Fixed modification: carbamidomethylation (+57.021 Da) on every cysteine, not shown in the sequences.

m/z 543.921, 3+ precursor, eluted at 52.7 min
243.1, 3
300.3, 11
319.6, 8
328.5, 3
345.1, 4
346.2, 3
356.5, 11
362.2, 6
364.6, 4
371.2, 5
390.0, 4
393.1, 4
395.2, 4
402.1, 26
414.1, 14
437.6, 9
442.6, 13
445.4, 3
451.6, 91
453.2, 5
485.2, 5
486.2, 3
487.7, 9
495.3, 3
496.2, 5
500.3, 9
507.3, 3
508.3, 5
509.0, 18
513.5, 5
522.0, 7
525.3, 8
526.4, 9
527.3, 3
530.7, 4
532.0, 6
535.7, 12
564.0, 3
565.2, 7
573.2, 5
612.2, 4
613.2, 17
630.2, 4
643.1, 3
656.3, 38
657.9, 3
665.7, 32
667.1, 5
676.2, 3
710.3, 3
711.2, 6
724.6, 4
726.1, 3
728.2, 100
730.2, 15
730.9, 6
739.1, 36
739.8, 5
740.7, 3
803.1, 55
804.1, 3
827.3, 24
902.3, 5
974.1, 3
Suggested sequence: HDAATCFVDAGNAFK[Label:13C(6)]
Conf.: 0.99
Mods: a heavy SILAC label on K15
Matched intensity: 76%
Bonds covered: 10 of 14
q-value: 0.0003
Measured neutral mass: 1628.741 Da
Explained peaks: y7 at 728.2; b8++ at 451.6; b7 at 803.1; b6 at 656.3; b14++ at 739.1; b13++ at 665.7; b7++ at 402.1; y8 at 827.3; b9++ at 509.0; y6 at 613.2; b14-H2O++ at 730.2; y8++ at 414.1; b8-H2O++ at 442.6; b10-H2O++ at 535.7; y2 at 300.3; y9++ at 487.7; b9-H2O++ at 500.3; b11++ at 573.2; b5 at 496.2; y4 at 485.2; y3 at 371.2; b8 at 902.3; b12++ at 630.2; y7++ at 364.6; b4 at 395.2; b7 13C at 804.1

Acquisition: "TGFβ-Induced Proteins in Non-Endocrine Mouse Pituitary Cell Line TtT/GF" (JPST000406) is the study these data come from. Taxon: Mus musculus. Sample details: strain: TtT/GF; material: cultured cells; silac mix: vehicle (light) and SB431542 TGFβ receptor I inhibitor (heavy); fraction: fraction 5. Peptides were generated by digestion with trypsin. Instrument used: LTQ Orbitrap. The fragment scans are low resolution (about ±0.5 m/z).